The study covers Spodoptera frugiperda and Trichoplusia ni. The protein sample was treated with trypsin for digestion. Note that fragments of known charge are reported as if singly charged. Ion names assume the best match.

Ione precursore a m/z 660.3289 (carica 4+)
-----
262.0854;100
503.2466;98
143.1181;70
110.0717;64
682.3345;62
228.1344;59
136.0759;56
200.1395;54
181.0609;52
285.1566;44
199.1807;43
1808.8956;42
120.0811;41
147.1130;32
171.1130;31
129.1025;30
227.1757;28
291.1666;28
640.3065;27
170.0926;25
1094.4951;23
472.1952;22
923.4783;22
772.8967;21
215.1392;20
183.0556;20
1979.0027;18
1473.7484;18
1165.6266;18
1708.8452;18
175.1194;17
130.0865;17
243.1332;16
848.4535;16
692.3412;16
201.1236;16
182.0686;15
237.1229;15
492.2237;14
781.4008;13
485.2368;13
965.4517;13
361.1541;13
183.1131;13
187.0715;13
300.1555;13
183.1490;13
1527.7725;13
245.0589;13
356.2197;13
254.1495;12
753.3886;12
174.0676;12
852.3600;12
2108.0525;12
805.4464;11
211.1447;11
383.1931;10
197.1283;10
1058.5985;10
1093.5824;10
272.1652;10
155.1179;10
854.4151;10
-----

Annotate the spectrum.
147.1130 y1 +K, 291.1666 y3 +GS, 503.2466 y5 +PD, 640.3065 y6 +H, 753.3886 y7 +L, 1165.6266 y11, 1473.7484 y14 +GNH, 772.8967 y15^2+ +A, 1808.8956 y17 +TY, 1979.0027 y19 +GI, 2108.0525 y20 +E, 262.0854 b2 +NM[+15.9949], 361.1541 b3 +V, 129.1025 y1-H2O, 130.0865 y1-NH3, 485.2368 y5-H2O, 245.0589 b2-NH3, 300.1555 int GIE, 356.2197 int LEI, 110.0717 immonium H, 136.0759 immonium Y

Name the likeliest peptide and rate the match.
NM[+15.9949]VGIEGITYAGNHGLEILHPDGSK, 99%

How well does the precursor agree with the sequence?
+0.3 ppm, based on a calculated m/z of 660.3287.

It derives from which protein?
Trehalose-6-phosphate synthase (TPS, A0A862WAY8, Spodoptera frugiperda), residues 585 to 609 (other genes whose proteins hold it: 3).

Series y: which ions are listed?
y1, y3, y5, y6, y7, y11, y14, y15, y17, y19 and y20.

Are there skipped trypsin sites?
Missed cleavages: none.